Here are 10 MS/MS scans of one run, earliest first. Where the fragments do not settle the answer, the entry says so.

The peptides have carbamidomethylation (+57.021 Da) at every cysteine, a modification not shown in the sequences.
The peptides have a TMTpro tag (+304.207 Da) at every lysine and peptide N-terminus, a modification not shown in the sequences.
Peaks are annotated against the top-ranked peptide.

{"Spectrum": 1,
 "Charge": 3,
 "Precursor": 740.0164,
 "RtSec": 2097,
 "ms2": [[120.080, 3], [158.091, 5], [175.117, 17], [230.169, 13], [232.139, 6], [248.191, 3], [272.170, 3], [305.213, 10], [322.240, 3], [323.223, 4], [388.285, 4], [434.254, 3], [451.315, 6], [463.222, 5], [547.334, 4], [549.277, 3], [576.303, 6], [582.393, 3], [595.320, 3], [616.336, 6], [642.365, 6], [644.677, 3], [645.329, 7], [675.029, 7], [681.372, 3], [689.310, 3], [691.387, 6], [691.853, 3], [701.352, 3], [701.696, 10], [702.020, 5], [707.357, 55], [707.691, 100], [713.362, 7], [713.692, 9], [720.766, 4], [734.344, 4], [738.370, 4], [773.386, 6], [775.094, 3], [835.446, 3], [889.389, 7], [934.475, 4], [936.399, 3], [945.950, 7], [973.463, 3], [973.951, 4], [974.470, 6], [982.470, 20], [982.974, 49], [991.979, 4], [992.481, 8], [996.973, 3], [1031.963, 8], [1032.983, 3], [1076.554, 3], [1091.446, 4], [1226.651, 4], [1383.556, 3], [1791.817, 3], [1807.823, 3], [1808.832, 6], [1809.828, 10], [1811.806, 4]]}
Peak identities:
* 175.12 = y1
* 232.14 = y2
* 463.22 = y5
* 576.30 = y6
* 616.34 = b5++
* 738.37 = b7++
* 158.09 = y1-NH3
* 645.33 = y7-H3PO4
* 889.39 = y9-H3PO4
* 1091.45 = y11-H3PO4
* 1383.56 = y13-H3PO4
* 707.36 = precursor-H3PO4+++
* 734.34 = precursor-NH3+++
* 305.21 = tag ion
* 707.69 = precursor-H3PO4+++ 13C
Match: KYESDEDS(ph)LGSSGR
Match probability: 99%
Mods: phosphorylation on S8 | Molecular formula: C77[13C]14H147N20[15N]4O37P | Calculated mass: 2217.0448 Da | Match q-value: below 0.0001 | Precursor neutral mass: 2217.027 Da

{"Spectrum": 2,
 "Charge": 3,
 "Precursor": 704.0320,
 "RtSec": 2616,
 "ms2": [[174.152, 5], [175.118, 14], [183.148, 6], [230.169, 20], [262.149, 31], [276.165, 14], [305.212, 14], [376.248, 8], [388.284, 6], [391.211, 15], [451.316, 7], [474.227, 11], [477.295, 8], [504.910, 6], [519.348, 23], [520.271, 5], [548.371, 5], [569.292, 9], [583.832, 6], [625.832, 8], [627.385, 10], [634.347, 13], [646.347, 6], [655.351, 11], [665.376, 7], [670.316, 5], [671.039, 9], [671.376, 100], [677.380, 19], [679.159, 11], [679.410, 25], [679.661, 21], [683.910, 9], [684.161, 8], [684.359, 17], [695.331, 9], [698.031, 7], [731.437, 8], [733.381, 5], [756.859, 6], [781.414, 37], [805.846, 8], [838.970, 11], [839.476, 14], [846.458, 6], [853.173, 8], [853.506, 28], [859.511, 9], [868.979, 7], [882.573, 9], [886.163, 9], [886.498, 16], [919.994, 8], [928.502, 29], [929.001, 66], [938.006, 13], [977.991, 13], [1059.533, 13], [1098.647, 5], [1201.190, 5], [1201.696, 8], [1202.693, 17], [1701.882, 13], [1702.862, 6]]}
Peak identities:
* 175.12 = y1
* 276.17 = y2
* 646.35 = y5
* 733.38 = y6
* 846.46 = y7
* 477.30 = b3++
* 1059.53 = y10-H3PO4
* 583.83 = b6-H3PO4++
* 868.98 = b11-H3PO4++
* 671.38 = precursor-H3PO4+++
* 698.03 = precursor-H2O+++
* 305.21 = tag ion
Match: TKDSGS(ph)ISLQETR
Match probability: 60%
Also possible: TKDS(ph)GSISLQETR - 40%
Localization is not certain.
Precursor neutral mass: 2109.074 Da

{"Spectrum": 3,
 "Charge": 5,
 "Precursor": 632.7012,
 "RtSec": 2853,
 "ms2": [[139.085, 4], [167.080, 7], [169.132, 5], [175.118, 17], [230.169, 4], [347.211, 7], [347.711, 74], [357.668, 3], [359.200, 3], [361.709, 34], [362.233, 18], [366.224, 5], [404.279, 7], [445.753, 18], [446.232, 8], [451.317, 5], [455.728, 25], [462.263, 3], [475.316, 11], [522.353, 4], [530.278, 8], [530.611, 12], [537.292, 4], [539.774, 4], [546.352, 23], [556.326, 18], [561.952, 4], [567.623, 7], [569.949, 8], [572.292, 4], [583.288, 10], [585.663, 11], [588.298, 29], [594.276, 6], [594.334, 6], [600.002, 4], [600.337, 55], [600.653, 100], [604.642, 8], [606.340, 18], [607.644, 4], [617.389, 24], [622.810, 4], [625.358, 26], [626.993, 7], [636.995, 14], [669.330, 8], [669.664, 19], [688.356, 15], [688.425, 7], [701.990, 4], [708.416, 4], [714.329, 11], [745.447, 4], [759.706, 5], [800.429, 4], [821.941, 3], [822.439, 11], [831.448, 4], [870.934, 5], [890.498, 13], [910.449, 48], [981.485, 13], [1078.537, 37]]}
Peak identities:
* 175.12 = y1
* 530.28 = y13+++
* 404.28 = b1
* 475.32 = b2
* 546.35 = b3
* 617.39 = b4
* 688.43 = b5
* 745.45 = b6
* 530.61 = y13+++ 13C
Match: VAAAAGS(ph)GPS(ph)PPGSPGHDRERQPLLDR
Match probability: 30%
Also possible: VAAAAGSGPS(ph)PPGS(ph)PGHDRERQPLLDR - 30%; VAAAAGS(ph)GPSPPGS(ph)PGHDRERQPLLDR - 30%
Localization is not certain.
Precursor neutral mass: 3158.470 Da

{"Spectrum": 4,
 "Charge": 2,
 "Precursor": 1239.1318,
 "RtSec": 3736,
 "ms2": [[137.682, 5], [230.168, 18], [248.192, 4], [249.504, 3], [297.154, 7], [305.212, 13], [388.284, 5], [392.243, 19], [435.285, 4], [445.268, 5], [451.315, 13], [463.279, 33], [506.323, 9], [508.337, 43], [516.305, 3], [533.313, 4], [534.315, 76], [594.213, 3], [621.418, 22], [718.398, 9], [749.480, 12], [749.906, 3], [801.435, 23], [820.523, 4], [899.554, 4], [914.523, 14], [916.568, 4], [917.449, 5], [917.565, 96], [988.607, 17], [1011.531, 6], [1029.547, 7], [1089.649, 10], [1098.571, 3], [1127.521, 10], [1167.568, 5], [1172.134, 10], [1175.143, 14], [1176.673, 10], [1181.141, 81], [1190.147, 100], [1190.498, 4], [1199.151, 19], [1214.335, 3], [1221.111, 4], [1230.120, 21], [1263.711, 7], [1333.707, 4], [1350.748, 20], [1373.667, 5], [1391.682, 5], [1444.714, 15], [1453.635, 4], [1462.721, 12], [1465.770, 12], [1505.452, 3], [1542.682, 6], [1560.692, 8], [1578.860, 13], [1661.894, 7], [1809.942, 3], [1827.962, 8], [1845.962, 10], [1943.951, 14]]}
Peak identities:
* 451.32 = y1
* 508.34 = y2
* 621.42 = y3
* 749.48 = y4
* 820.52 = y5
* 917.57 = y6
* 988.61 = y7
* 1089.65 = y8
* 1176.67 = y9
* 1263.71 = y10
* 1350.75 = y11
* 1465.77 = y12
* 1578.86 = y13
* 1943.95 = y16
* 392.24 = b1
* 463.28 = b2
* 534.32 = b3
* 718.40 = b5
* 1127.52 = b8
* 1560.69 = b13
* 1333.71 = y11-NH3
* 1661.89 = y14-H3PO4
* 1845.96 = y16-H3PO4
* 445.27 = b2-H2O
* 516.31 = b3-H2O
* 801.44 = b6-H3PO4
* 914.52 = b7-H3PO4
* 1029.55 = b8-H3PO4
* 1391.68 = b12-H3PO4
* 1462.72 = b13-H3PO4
* 1542.68 = b13-H2O
* 435.29 = a2
* 506.32 = a3
* 1190.15 = precursor-H3PO4++
* 1230.12 = precursor-H2O++
* 297.15 = internal-PAQ
* 594.21 = internal-PST(ph)LD
* 305.21 = tag ion
Match: SAAPST(ph)LDSSSTAPAQLGK
Match probability: 98%
Mods: phosphorylation on T6 | Molecular formula: C90[13C]14H176N23[15N]4O39P | Calculated mass: 2476.2707 Da | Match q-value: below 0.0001 | Precursor neutral mass: 2476.249 Da

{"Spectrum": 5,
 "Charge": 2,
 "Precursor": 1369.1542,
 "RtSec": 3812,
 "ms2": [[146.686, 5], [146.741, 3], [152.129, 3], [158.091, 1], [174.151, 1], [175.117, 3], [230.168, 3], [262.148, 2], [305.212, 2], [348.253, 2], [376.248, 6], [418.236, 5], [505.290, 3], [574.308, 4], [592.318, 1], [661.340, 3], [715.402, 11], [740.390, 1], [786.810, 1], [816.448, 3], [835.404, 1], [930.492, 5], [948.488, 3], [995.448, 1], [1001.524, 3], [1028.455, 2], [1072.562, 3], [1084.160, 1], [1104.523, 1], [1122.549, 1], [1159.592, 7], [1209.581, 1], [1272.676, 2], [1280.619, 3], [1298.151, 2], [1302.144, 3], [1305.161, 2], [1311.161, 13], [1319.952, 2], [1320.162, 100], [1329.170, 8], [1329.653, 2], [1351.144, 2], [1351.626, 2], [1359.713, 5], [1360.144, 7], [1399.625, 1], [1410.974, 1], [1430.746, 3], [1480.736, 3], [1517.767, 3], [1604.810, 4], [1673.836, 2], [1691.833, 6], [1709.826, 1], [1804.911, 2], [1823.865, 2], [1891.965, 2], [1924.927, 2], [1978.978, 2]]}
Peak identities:
* 175.12 = y1
* 262.15 = y2
* 418.24 = y4
* 715.40 = y7
* 816.45 = y8
* 930.49 = y9
* 1001.52 = y10
* 1072.56 = y11
* 1159.59 = y12
* 1272.68 = y13
* 1359.71 = y14
* 1430.75 = y15
* 1517.77 = y16
* 1604.81 = y17
* 1691.83 = y18
* 1804.91 = y19
* 1891.97 = y20
* 1978.98 = y21
* 376.25 = b1
* 505.29 = b2
* 592.32 = b3
* 158.09 = y1-NH3
* 1673.84 = y18-H2O
* 574.31 = b3-H2O
* 661.34 = b4-H3PO4
* 835.40 = b6-H3PO4
* 948.49 = b7-H3PO4
* 1028.46 = b7-H2O
* 1122.55 = b9-H3PO4
* 1209.58 = b10-H3PO4
* 1280.62 = b11-H3PO4
* 1480.74 = b13-H3PO4
* 1709.83 = b16-H3PO4
* 1823.87 = b17-H3PO4
* 1924.93 = b18-H3PO4
* 348.25 = a1
* 1320.16 = precursor-H3PO4++
* 1360.14 = precursor-H2O++
* 305.21 = tag ion
Match: AESS(ph)SSISSSASLSAANTPTVGVSR
Match probability: 80%
Also possible: AES(ph)SSSISSSASLSAANTPTVGVSR - 10%; AESSS(ph)SISSSASLSAANTPTVGVSR - 10%
Localization is not certain.
Precursor neutral mass: 2736.294 Da

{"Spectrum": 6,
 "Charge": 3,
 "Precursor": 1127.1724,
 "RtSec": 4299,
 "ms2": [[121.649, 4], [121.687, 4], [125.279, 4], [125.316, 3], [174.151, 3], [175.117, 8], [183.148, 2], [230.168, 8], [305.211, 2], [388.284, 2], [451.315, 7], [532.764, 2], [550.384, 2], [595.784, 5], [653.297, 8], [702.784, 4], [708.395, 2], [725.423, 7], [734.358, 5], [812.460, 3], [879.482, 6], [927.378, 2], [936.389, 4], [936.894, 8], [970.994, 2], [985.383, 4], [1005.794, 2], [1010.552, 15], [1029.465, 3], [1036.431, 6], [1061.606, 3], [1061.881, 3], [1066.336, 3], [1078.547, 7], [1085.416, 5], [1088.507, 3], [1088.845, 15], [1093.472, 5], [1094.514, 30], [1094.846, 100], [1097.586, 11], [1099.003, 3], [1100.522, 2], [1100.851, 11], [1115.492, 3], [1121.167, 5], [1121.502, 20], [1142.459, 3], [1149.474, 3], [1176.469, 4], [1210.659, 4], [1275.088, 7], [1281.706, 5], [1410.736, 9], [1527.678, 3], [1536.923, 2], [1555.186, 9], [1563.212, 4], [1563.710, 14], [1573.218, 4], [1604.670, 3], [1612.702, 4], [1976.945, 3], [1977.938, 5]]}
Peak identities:
* 175.12 = y1
* 725.42 = y7
* 812.46 = y8
* 1010.55 = y10
* 1097.59 = y11
* 1210.66 = y12
* 1281.71 = y13
* 1410.74 = y14
* 1976.95 = y19
* 734.36 = b4
* 532.76 = b7++
* 985.38 = b15++
* 1085.42 = b17++
* 708.40 = y7-NH3
* 595.78 = b9-H3PO4++
* 653.30 = b10-H3PO4++
* 936.39 = b15-H3PO4++
* 1036.43 = b17-H3PO4++
* 1176.47 = b19-H2O++
* 1094.51 = precursor-H3PO4+++
* 1121.17 = precursor-H2O+++
* 1121.50 = precursor-NH3+++
* 305.21 = tag ion
* 936.89 = b15-H3PO4++ 13C
* 1094.85 = precursor-H3PO4+++ 13C
* 1977.94 = y19 13C
Match: GQEDSSRGS(ph)DNSSYDEALSPTSPGPLSVR
Match probability: 75%
Also possible: GQEDS(ph)SRGSDNSSYDEALSPTSPGPLSVR - 5%; GQEDSS(ph)RGSDNSSYDEALSPTSPGPLSVR - 5%
Localization is not certain.
Precursor neutral mass: 3378.495 Da

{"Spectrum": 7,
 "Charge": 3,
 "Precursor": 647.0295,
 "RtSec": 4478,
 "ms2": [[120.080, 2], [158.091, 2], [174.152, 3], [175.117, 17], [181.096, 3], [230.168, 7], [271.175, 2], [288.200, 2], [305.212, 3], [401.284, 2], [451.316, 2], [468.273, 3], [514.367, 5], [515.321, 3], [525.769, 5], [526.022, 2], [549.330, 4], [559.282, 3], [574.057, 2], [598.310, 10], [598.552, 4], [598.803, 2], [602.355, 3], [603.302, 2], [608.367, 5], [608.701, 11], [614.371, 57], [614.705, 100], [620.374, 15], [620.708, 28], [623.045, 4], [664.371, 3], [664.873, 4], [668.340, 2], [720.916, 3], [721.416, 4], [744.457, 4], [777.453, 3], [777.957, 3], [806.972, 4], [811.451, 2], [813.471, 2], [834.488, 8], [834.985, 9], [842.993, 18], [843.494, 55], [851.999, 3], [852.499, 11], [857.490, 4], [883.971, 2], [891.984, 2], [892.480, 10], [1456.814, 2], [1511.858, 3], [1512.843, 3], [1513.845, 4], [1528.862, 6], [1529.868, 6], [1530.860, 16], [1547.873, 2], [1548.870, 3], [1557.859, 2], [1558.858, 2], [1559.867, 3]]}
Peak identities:
* 175.12 = y1
* 288.20 = y2
* 401.28 = y3
* 514.37 = y4
* 744.46 = y6
* 468.27 = b1
* 158.09 = y1-NH3
* 271.18 = y2-NH3
* 813.47 = y7-H3PO4
* 549.33 = b4-H3PO4++
* 664.37 = b6-H3PO4++
* 720.92 = b7-H3PO4++
* 777.45 = b8-H3PO4++
* 614.37 = precursor-H3PO4+++
* 305.21 = tag ion
* 614.71 = precursor-H3PO4+++ 13C
* 664.87 = b6-H3PO4++ 13C
* 721.42 = b7-H3PO4++ 13C
* 777.96 = b8-H3PO4++ 13C
Match: YQKS(ph)TELLIR
Match probability: 99%
Mods: phosphorylation on S4 | Molecular formula: C72[13C]14H146N17[15N]4O26P | Calculated mass: 1938.0837 Da | Precursor neutral mass: 1938.067 Da

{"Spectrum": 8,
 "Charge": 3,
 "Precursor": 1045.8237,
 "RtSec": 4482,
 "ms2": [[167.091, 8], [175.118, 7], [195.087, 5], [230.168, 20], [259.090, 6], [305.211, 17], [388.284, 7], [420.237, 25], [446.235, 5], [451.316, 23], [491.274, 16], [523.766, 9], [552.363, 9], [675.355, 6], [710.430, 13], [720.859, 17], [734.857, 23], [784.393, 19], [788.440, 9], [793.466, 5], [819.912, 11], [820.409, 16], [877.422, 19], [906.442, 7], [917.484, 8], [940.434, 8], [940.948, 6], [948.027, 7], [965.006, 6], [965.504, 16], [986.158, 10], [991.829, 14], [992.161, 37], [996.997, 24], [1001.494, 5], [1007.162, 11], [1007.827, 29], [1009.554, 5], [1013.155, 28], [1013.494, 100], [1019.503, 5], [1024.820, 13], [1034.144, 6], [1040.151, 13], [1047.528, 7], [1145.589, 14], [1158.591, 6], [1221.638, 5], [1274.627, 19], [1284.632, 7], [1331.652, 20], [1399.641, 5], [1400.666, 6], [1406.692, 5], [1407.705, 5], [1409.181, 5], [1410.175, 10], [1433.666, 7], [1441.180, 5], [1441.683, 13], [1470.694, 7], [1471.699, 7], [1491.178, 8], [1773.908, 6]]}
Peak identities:
* 451.32 = y1
* 552.36 = y2
* 710.43 = y4
* 1158.59 = y8
* 420.24 = b1
* 491.27 = b2
* 675.36 = b4
* 788.44 = b5
* 917.48 = b6
* 1145.59 = b8
* 1274.63 = b9
* 1331.65 = b10
* 734.86 = b11++
* 784.39 = b12++
* 819.91 = b13++
* 877.42 = b14++
* 793.47 = y5-CH4SO
* 1284.63 = y10-H3PO4
* 1470.69 = y12-H3PO4
* 1013.16 = precursor-H3PO4+++
* 1040.15 = precursor-NH3+++
* 305.21 = tag ion
* 820.41 = b13++ 13C
* 1471.70 = y12-H3PO4 13C
Match: DAPSLEEVEGHVADGS(ph)ATEM(ox)GTTK
Match probability: 95%
Mods: phosphorylation on S16 and oxidation on M20 | Molecular formula: C115[13C]14H210N29[15N]4O52PS | Calculated mass: 3134.4612 Da | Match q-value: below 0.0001 | Precursor neutral mass: 3134.449 Da

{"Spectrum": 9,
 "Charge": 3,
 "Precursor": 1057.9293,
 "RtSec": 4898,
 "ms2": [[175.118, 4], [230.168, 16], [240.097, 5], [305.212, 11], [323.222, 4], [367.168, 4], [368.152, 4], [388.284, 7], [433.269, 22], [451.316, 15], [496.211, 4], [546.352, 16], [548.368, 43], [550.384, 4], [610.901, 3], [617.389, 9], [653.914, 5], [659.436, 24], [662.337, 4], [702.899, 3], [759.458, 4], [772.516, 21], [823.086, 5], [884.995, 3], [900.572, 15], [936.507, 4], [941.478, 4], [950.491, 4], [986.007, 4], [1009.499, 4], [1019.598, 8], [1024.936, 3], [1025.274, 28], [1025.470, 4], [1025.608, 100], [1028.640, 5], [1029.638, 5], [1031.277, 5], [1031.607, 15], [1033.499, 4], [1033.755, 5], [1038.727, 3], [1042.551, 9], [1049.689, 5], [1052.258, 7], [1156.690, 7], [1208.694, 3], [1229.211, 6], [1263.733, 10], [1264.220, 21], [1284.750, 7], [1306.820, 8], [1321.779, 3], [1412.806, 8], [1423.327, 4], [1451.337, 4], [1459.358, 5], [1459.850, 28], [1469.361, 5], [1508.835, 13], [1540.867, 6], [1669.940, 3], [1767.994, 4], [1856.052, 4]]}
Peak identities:
* 451.32 = y1
* 548.37 = y2
* 702.90 = y7++
* 433.27 = b1
* 546.35 = b2
* 659.44 = b3
* 772.52 = b4
* 900.57 = b5
* 1028.64 = b6
* 1156.69 = b7
* 1284.75 = b8
* 1412.81 = b9
* 1540.87 = b10
* 1767.99 = b12
* 1229.21 = b16++
* 617.39 = y3-H3PO4
* 1049.69 = y4-H3PO4
* 1306.82 = y7-H3PO4
* 653.91 = y7-H3PO4++
* 1263.73 = b17-H3PO4++
* 1025.27 = precursor-H3PO4+++
* 1052.26 = precursor-NH3+++
* 305.21 = tag ion
* 1029.64 = b6 13C
Match: QLLLQQQQQQQVSGLKS(ph)PK
Match probability: 99%
Mods: phosphorylation on S17 | Molecular formula: C118[13C]21H239N32[15N]6O42P | Calculated mass: 3170.7998 Da | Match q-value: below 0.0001 | Precursor neutral mass: 3170.766 Da

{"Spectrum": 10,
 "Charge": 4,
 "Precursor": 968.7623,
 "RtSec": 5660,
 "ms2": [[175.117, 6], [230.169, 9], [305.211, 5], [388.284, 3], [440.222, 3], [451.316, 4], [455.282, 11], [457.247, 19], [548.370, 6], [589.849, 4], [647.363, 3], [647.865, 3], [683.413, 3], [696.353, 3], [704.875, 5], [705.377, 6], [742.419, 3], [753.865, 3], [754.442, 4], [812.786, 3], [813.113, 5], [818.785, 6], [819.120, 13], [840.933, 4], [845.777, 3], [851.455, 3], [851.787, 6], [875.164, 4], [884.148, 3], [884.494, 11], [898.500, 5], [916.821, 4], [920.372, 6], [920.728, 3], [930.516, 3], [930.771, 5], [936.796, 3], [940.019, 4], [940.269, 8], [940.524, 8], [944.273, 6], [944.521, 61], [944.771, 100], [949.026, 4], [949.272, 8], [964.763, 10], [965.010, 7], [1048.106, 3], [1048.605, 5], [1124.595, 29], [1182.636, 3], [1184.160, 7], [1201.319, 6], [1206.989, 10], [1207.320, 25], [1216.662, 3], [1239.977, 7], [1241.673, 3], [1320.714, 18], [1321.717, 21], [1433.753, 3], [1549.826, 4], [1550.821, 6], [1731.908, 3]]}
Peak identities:
* 175.12 = y1
* 457.25 = y4
* 683.41 = y6
* 898.50 = y8
* 1124.60 = y10
* 1320.71 = y12
* 1549.83 = y14
* 1048.11 = y16++
* 455.28 = b3++
* 696.35 = b7++
* 753.87 = b8++
* 916.82 = b17+++
* 440.22 = y4-NH3
* 589.85 = b6-H3PO4++
* 647.36 = b7-H3PO4++
* 704.88 = b8-H3PO4++
* 944.27 = precursor-H3PO4++++
* 305.21 = tag ion
* 647.87 = b7-H3PO4++ 13C
* 705.38 = b8-H3PO4++ 13C
* 1048.61 = y16++ 13C
* 1321.72 = y12 13C
* 1550.82 = y14 13C
Match: GKDS(ph)LSDDGVDLKTQPVPESQLLPGQR
Match probability: 55%
Also possible: GKDSLS(ph)DDGVDLKTQPVPESQLLPGQR - 30%
Localization is not certain.
Precursor neutral mass: 3871.020 Da

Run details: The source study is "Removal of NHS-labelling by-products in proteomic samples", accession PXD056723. Species in the dataset: Homo sapiens and Bos taurus. Sample details: strain: Expi293; material: cell line tryptic peptides; treatment: pooled quench conditions; extract: phosphopeptide enriched (Zr IMAC); pooled channels: Tris, hydroxylamine, methylamine quench. Proteolytic enzyme: trypsin. Spectra from Orbitrap Ascend, fragmentation method HCD.